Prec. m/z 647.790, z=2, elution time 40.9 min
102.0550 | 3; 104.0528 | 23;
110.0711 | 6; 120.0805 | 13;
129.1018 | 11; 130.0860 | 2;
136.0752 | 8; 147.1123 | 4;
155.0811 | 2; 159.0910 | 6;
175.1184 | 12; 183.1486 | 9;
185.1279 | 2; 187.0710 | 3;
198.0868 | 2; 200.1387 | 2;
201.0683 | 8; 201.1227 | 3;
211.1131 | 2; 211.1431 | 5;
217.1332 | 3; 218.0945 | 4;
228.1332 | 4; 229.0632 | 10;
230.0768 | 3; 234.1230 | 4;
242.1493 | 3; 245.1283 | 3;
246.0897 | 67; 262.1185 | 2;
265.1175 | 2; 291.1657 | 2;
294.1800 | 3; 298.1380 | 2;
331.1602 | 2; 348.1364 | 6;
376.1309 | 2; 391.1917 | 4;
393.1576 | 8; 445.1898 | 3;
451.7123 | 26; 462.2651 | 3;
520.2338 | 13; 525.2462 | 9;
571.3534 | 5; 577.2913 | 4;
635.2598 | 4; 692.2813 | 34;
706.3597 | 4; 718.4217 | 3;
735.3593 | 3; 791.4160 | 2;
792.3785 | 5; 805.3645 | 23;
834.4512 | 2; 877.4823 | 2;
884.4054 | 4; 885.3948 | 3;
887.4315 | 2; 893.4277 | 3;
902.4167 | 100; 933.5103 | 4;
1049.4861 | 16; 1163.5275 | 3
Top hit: MNFPIGDESER
Confidence: 0.99
Competing matches: none
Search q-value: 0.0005 | Neutral mass: 1293.565 Da
Fragment annotation:
102.0550: immonium E
104.0528: immonium M
120.0805: immonium F
175.1184: y1
183.1486: internal PI-CO
211.1431: internal PI
217.1332: internal FP-CO
218.0945: a2
229.0632: b2-NH3
234.1230: internal NF-CO
245.1283: internal FP
246.0897: b2
262.1185: internal NF
376.1309: b3-NH3
391.1917: y3
393.1576: b3
451.7123: y8 2+
520.2338: y4
525.2462: y9 2+
635.2598: y5
692.2813: y6
805.3645: y7
884.4054: y8-H2O
885.3948: y8-NH3
902.4167: y8
1049.4861: y9
1163.5275: y10

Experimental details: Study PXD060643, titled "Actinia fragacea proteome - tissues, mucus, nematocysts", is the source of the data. The analysed material came from Actinia fragacea. Conditions of this sample: extract: SDT buffer protein extract, trypsin digest. The enzyme used for digestion was trypsin. The instrument in this experiment was Q Exactive HF.